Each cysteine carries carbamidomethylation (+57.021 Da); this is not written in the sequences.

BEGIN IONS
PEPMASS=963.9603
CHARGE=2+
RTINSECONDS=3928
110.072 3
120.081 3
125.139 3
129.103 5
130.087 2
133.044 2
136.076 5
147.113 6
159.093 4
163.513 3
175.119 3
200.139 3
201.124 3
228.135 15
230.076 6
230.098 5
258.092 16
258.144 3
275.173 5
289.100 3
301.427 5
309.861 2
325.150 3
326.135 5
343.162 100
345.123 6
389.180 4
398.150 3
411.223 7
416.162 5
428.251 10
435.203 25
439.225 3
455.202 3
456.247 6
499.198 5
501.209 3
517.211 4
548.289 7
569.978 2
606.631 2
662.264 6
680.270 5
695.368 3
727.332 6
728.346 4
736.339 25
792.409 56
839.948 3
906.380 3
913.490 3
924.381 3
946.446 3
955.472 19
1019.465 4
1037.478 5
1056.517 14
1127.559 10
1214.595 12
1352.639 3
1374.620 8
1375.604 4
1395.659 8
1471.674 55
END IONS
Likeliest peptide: LNDLPCSATYPFICQK
Estimated confidence: 99%
Mods: only the fixed ones
Elemental formula: C85H131N21O26S2
Monoisotopic mass: 1925.9016 Da
Explained intensity: 81%
Bond coverage: 13 of 15
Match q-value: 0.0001
Source protein: C-type mannose receptor 2 isoform X1 (LOC100537272, A0AC58IBQ2)
Residues: 569-584
Explained peaks:
m/z 147.11: y1 +K
m/z 275.17: y2 +Q
m/z 435.20: y3 +C
m/z 548.29: y4 +I
m/z 792.41: y6 +PF
m/z 955.47: y7 +Y
m/z 1056.52: y8 +T
m/z 1127.56: y9 +A
m/z 1214.60: y10 +S
m/z 1374.62: y11 +C
m/z 1471.67: y12 +P
m/z 736.34: y12^2+
m/z 228.14: b2 +LN
m/z 343.16: b3 +D
m/z 456.25: b4 +L
m/z 129.10: y1-H2O
m/z 130.09: y1-NH3
m/z 258.14: y2-NH3
m/z 727.33: y12-H2O^2+
m/z 325.15: b3-H2O
m/z 326.14: b3-NH3
m/z 439.23: b4-NH3
m/z 200.14: a2
m/z 428.25: a4
m/z 230.08: internal ND
m/z 230.10: internal PC-CO
m/z 258.09: internal PC
m/z 345.12: internal PCS
m/z 416.16: internal PCSA
m/z 517.21: internal PCSAT
m/z 680.27: internal PCSATY
m/z 120.08: imm(F)
m/z 133.04: imm(C(cam))
m/z 136.08: imm(Y)

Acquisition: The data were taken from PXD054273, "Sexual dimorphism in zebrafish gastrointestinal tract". The sample was sourced from Danio rerio. Sample conditions: material: gastrointestinal tract. Proteins were digested with trypsin. MS2 spectra: HCD, acquired on Q Exactive HF.